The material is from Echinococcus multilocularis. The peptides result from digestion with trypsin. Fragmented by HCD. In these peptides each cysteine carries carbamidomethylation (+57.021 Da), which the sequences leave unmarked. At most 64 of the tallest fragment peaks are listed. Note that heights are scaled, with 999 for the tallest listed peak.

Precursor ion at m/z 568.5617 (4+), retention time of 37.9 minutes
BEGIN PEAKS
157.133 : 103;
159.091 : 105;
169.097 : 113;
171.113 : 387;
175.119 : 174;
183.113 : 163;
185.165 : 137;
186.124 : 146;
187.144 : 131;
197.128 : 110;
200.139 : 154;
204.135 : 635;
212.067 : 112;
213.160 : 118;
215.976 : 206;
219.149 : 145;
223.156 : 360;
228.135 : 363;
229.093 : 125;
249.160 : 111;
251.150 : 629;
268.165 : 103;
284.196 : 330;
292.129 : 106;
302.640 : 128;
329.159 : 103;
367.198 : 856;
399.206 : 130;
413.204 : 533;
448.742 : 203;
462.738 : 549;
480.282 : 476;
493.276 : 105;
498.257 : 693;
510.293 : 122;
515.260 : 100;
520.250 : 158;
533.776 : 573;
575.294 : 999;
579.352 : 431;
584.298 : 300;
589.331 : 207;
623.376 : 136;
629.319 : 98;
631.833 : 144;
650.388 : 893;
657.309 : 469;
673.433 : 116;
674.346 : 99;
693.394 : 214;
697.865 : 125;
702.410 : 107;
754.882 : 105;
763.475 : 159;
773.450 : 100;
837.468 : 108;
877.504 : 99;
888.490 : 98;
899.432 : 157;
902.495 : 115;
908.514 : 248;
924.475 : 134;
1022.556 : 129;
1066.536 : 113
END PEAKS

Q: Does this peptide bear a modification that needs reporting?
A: Modifications to report: none.

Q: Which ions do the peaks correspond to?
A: int PA = 169.10, int LG = 171.11, int VL-CO = 185.17, y2-H2O = 186.12, int LN-CO = 200.14, y2 = 204.14, int VL = 213.16, a2 = 223.16, int LN = 228.14, int NN = 229.09, b2 = 251.15, int LGP = 268.17, int LAV = 284.20, b6 2+ = 329.16, y3 = 367.20, b8 2+ = 413.20, b9 2+ = 462.74, y4 = 480.28, b10 2+ = 498.26, b5 = 520.25, b11 2+ = 533.78, b12-H2O 2+ = 575.29, y5 = 579.35, b12 2+ = 584.30, a6 = 629.32, b13-H2O 2+ = 631.83, y6 = 650.39, b6 = 657.31, b14 2+ = 697.87, b15 2+ = 754.88, y7 = 763.48, b9 = 924.48, b11 = 1066.54

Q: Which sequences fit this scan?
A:
- HLGPDHPAVAATLNNLAVLYGK | 99%

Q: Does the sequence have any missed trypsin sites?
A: Zero.

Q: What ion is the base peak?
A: The peak at m/z 575.294 is b12-H2O 2+: the first 12 residues (HLGPDHPAVAAT), charge 2+ after loss of water.

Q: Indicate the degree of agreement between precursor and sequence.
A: The theoretical value, m/z 568.5616, yields a relative error of +0.2 ppm.

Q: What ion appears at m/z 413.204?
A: Peak at m/z 413.204, assigned b8 2+: the first 8 residues (HLGPDHPA), charge 2+.